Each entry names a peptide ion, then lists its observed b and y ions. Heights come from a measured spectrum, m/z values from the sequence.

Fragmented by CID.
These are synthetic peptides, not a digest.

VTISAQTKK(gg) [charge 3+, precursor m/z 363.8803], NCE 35
201.123|23 <b2>
261.156|2 <y1>
309.682|2 <y4(2+)>
345.201|20 <y5(2+)>
388.717|11 <y6(2+)>
389.251|5 <y2>
445.259|100 <y7(2+)>
490.298|4 <y3>
495.783|18 <y8(2+)>
618.357|2 <y4>
689.394|3 <y5>
776.426|3 <y6>

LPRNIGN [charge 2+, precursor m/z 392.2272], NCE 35
133.061|31 <y1>
190.082|25 <y2>
211.144|8 <b2>
297.690|6 <b5(2+)>
303.166|4 <y3>
326.200|15 <b6(2+)>
335.685|77 <y6(2+)>
367.245|6 <b3>
481.288|8 <b4>
573.310|27 <y5>
594.372|56 <b5>
651.394|100 <b6>
670.363|54 <y6>

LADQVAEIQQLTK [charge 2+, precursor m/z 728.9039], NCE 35
248.160|6 <y2>
300.155|5 <b3>
361.245|6 <y3>
428.214|7 <b4>
489.303|18 <y4>
527.282|25 <b5>
579.330|2 <y10(2+)>
598.320|12 <b6>
617.362|34 <y5>
636.843|8 <y11(2+)>
672.362|1 <y12(2+)>
840.446|22 <b8>
859.488|36 <y7>
930.525|100 <y8>
968.505|13 <b9>
1029.594|19 <y9>
1096.563|7 <b10>
1157.652|3 <y10>
1209.647|13 <b11>
1272.679|3 <y11>
1310.695|9 <b12>

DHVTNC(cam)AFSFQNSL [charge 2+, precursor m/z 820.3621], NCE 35
253.093|1 <b2>
333.177|5 <y3>
352.162|3 <b3>
453.209|3 <b4>
461.235|12 <y4>
473.198|2 <b8(2+)>
567.252|5 <b5>
590.248|6 <b10(2+)>
608.304|19 <y5>
654.277|5 <b11(2+)>
695.336|51 <y6>
711.299|22 <b12(2+)>
727.283|13 <b6>
754.815|90 <b13(2+)>
762.849|11 <y13(2+)>
798.320|33 <b7>
842.404|16 <y7>
913.441|10 <y8>
945.388|100 <b8>
1032.420|49 <b9>
1073.472|7 <y9>
1179.489|37 <b10>
1187.515|5 <y10>
1288.563|3 <y11>
1307.547|32 <b11>
1387.631|1 <y12>
1421.590|5 <b12>

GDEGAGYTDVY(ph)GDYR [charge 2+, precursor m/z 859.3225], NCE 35
302.098|2 <b3>
338.182|29 <y2>
359.120|3 <b4>
430.157|8 <b5>
453.209|1 <y3>
484.181|2 <y7(2+)>
487.178|4 <b6>
510.231|15 <y4>
534.705|2 <y8(2+)>
616.237|2 <y9(2+)>
644.748|4 <y10(2+)>
650.242|18 <b7>
680.266|16 <y11(2+)>
708.777|15 <y12(2+)>
751.289|16 <b8>
753.260|56 <y5>
773.298|20 <y13(2+)>
830.812|6 <y14(2+)>
852.329|12 <y6>
965.385|18 <b10>
967.356|48 <y7>
1068.403|100 <y8>
1208.414|13 <b11>
1231.467|24 <y9>
1265.436|1 <b12>
1288.488|61 <y10>
1359.525|7 <y11>
1380.463|21 <b13>
1416.547|4 <y12>
1543.526|2 <b14>

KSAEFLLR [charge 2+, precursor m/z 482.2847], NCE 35
175.119|5 <y1>
216.134|2 <b2>
288.203|4 <y2>
401.287|5 <y3>
416.214|2 <b4>
548.355|17 <y4>
676.366|2 <b6>
677.398|12 <y5>
748.435|33 <y6>
789.451|5 <b7>
835.467|100 <y7>

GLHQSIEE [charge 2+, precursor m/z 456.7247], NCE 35
148.060|29 <y1>
277.103|23 <y2>
308.172|4 <b3>
318.677|1 <b6(2+)>
383.198|21 <b7(2+)>
390.187|2 <y3>
428.214|1 <y7(2+)>
436.230|4 <b4>
477.219|1 <y4>
523.262|3 <b5>
605.278|3 <y5>
636.346|54 <b6>
765.389|100 <b7>

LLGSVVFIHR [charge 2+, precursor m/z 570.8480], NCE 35
175.119|6 <y1>
227.175|14 <b2>
284.197|5 <b3>
312.178|22 <y2>
336.203|3 <y5(2+)>
371.229|5 <b4>
385.737|3 <y6(2+)>
425.262|29 <y3>
429.253|9 <y7(2+)>
457.764|97 <y8(2+)>
470.297|10 <b5>
514.306|35 <y9(2+)>
572.330|7 <y4>
671.399|100 <y5>
716.434|5 <b7>
770.467|31 <y6>
829.518|3 <b8>
857.499|12 <y7>
914.521|97 <y8>
966.577|14 <b9>
1027.605|3 <y9>

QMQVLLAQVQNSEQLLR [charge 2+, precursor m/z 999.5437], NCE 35
288.203|5 <y2>
388.165|6 <b3>
401.287|17 <y3>
487.233|10 <b4>
529.346|22 <y4>
543.799|3 <y9(2+)>
600.317|14 <b5>
643.347|2 <y11(2+)>
658.388|20 <y5>
699.889|2 <y12(2+)>
713.401|31 <b6>
745.420|35 <y6>
756.431|7 <y13(2+)>
784.439|27 <b7>
805.965|5 <y14(2+)>
859.463|63 <y7>
869.994|17 <y15(2+)>
912.497|28 <b8>
935.514|11 <y16(2+)>
987.522|79 <y8>
1011.566|25 <b9>
1086.590|66 <y9>
1139.624|21 <b10>
1214.649|86 <y10>
1253.667|11 <b11>
1285.686|100 <y11>
1340.699|9 <b12>
1398.770|49 <y12>
1469.742|8 <b13>
1511.854|21 <y13>
1597.800|10 <b14>
1610.922|6 <y14>
1710.884|10 <b15>
1738.981|2 <y15>
1823.968|25 <b16>

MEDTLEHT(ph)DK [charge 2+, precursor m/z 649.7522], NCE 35
261.090|47 <b2>
262.140|32 <y2>
376.117|51 <b3>
411.673|3 <y6(2+)>
443.154|12 <y3>
462.197|18 <y7(2+)>
477.165|18 <b4>
519.711|100 <y8(2+)>
576.699|11 <b9(2+)>
580.213|44 <y4>
584.232|19 <y9(2+)>
590.249|25 <b5>
709.255|26 <y5>
719.292|23 <b6>
822.339|28 <y6>
856.351|37 <b7>
923.387|48 <y7>
1037.365|21 <b8>
1038.414|53 <y8>
1152.391|25 <b9>
1167.457|7 <y9>

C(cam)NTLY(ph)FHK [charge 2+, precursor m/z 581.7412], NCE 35
275.081|46 <b2>
284.172|4 <y2>
376.129|22 <b3>
394.181|2 <y5(2+)>
431.240|36 <y3>
444.704|14 <y6(2+)>
489.213|14 <b4>
501.726|14 <y7(2+)>
508.688|8 <b7(2+)>
674.270|98 <y4>
732.242|17 <b5>
787.354|58 <y5>
879.311|4 <b6>
888.402|100 <y6>
1002.444|5 <y7>
1016.370|28 <b7>